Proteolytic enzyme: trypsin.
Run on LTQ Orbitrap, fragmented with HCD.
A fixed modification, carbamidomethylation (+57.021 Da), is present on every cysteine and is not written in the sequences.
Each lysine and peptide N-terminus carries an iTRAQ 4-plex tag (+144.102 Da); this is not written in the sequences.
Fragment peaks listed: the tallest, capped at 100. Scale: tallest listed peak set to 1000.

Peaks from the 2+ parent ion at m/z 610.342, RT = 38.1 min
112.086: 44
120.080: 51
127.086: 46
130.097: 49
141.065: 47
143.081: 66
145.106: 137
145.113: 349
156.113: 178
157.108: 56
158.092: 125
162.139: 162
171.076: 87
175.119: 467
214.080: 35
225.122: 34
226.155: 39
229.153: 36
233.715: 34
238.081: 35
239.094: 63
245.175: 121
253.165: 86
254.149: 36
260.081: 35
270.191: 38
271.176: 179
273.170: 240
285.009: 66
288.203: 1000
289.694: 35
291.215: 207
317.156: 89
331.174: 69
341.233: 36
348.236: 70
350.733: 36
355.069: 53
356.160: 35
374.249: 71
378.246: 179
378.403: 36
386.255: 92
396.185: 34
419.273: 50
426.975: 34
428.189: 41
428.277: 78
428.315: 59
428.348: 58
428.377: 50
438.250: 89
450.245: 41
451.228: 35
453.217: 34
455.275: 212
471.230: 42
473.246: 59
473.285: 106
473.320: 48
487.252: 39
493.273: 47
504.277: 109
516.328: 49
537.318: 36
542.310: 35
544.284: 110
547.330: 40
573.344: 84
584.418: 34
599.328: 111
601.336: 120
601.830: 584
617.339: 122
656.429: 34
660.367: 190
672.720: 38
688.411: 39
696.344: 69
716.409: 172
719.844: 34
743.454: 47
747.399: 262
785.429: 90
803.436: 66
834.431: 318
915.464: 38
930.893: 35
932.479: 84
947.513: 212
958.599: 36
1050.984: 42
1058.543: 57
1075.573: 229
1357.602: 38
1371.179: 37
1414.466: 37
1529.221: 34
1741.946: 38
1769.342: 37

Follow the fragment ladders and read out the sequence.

Converting the precursor at m/z 610.342 (2+) to neutral mass gives 1218.669 Da.

y series read C-terminus first; origin at water plus a proton (19.018):
y1 175.119: +156.101 = R
y2 288.203: +113.084 = L/I
y4 504.277: +216.074 = a gap that may be D + T, or E + S (this step gives no order)
y? 660.367: +156.090 = a gap that may be R, or G + V (this step gives no order)
y? 747.399: +87.032 = S
y? 834.431: +87.032 = S
y? 947.513: +113.082 = L/I
Gap between the last y ion and the whole peptide (MH+): 272.16 = Q with the terminal +144.10

b ladder from the N-terminus, baseline proton = 1.007:
b1 273.170: +272.163 = Q with the terminal +144.10
b2 386.255: +113.085 = L/I
b3 473.285: +87.030 = S
b5 617.339: +144.054 = a gap that may be G + S (this step gives no order)
b6 716.409: +99.070 = V
b7 803.436: +87.027 = S
b8 932.479: +129.043 = E
Remainder from the last b ion to MH+ minus water: 269.19 = a gap that may be L/I + R (this step gives no order)

Joining the ladders at b 617.339 and y 660.367: 57.02 = G

With a calculated mass of 1218.669 Da, QLSSGVSEIR is the matched peptide. Caveat: nothing in these steps tells L from I.

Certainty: near certain
Ion assignments:
| m/z | ion |
|---|---|
| 175.119 | y1 |
| 288.203 | y2 |
| 504.277 | y4 |
| 660.367 | y6 |
| 747.399 | y7 |
| 834.431 | y8 |
| 947.513 | y9 |
| 273.170 | b1 |
| 386.255 | b2 |
| 473.285 | b3 |
| 617.339 | b5 |
| 716.409 | b6 |
| 803.436 | b7 |
| 932.479 | b8 |
| 157.108 | y1-H2O |
| 158.092 | y1-NH3 |
| 270.191 | y2-H2O |
| 271.176 | y2-NH3 |
| 487.252 | y4-NH3 |
| 455.275 | b3-H2O |
| 542.310 | b4-H2O |
| 599.328 | b5-H2O |
| 785.429 | b7-H2O |
| 245.175 | a1 |
| 688.411 | a6 |
| 601.336 | precursor-H2O++ |
| 601.830 | precursor-NH3++ |
| 112.086 | imm R-NH3 |